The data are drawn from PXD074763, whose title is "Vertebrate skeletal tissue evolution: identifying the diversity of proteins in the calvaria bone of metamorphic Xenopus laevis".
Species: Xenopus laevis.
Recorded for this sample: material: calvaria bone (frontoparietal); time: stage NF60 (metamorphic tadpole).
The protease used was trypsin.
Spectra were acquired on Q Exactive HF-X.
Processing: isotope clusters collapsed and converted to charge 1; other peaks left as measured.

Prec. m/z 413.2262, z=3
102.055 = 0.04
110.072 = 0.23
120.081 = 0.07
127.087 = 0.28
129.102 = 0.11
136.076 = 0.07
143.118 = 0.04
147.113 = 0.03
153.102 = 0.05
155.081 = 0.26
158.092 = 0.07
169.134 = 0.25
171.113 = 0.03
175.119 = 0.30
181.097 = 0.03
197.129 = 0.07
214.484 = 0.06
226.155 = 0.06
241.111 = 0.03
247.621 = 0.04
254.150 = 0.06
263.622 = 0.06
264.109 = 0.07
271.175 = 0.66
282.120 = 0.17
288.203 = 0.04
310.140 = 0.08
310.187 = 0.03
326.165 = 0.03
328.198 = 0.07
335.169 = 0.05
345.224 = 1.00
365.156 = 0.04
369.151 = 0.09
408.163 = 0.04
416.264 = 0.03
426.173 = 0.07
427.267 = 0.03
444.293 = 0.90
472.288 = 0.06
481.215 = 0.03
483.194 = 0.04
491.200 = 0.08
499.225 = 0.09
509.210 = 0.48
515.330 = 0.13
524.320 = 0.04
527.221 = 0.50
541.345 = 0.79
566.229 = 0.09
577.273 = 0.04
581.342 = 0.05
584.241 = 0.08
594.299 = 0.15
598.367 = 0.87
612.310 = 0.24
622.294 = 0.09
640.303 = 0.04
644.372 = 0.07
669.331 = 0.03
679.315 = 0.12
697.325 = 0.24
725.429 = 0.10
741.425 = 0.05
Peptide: SGHSGTIGPVGLR
Match probability: 0.99
Runners-up: none
Mods: none
Molecular formula: C52H88N18O17
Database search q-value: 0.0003
Residues whose order the peaks leave open: S1-H3
Labelled peaks: y1 175.119; y2 288.203; y3 345.224; y4 444.293; y5 541.345; y5 2+ 271.175; y6 598.367; b3 282.120; b4 369.151; b5 426.173; b6 527.221; b7 640.303; b8 697.325; y1-NH3 158.092; y3-NH3 328.198; y4-NH3 427.267; y5-NH3 524.320; y6-NH3 581.342; b5-H2O 408.163; b6-H2O 509.210; b7-H2O 622.294; b8-H2O 679.315; a6 499.225; a7 612.310; a8 669.331; int. GP-CO 127.087; int. IG-CO 143.118; int. GP 155.081; int. PV-CO 169.134; int. IG 171.113; int. PV 197.129; int. GPV 254.150; imm H 110.072